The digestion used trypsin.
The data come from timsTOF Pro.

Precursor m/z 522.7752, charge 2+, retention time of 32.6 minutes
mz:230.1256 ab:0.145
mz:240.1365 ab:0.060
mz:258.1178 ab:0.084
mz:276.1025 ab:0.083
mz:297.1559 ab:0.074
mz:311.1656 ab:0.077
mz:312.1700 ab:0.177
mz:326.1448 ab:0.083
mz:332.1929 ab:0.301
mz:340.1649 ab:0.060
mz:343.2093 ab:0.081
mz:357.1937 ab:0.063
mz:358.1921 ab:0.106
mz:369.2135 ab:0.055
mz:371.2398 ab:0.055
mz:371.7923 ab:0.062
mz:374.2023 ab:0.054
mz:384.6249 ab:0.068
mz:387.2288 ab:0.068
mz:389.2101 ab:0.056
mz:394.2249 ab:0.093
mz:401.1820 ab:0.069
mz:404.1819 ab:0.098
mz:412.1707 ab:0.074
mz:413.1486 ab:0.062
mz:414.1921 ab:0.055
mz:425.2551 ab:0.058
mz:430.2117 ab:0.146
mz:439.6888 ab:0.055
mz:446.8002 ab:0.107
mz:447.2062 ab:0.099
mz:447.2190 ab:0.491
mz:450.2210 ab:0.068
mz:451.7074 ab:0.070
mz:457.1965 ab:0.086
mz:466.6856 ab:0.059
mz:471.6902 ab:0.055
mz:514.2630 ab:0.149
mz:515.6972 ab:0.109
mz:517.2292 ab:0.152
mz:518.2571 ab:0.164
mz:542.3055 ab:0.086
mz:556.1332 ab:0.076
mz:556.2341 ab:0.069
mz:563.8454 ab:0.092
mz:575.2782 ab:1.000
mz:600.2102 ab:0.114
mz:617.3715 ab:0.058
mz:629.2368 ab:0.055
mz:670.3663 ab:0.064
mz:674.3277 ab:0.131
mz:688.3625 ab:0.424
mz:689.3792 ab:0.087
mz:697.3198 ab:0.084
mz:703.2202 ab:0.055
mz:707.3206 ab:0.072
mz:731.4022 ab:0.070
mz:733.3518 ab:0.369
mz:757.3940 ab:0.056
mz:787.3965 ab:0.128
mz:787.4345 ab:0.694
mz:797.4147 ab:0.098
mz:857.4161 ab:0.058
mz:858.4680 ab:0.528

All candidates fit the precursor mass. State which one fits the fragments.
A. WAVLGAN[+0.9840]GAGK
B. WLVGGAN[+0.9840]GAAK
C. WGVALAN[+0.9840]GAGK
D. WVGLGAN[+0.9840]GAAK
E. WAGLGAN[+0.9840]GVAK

The answer is WAVLGAN[+0.9840]GAGK, option A. b and y ions that find a matching peak: 8 for A, 1 for B, 4 for C, 1 for D and 3 for E.

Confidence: near certain
Annotation:
230.13 → a2
332.19 → y4
357.19 → b3
447.22 → y5
514.26 → precursor-NH3++
518.26 → y6
575.28 → y7
688.36 → y8
787.43 → y9
858.47 → y10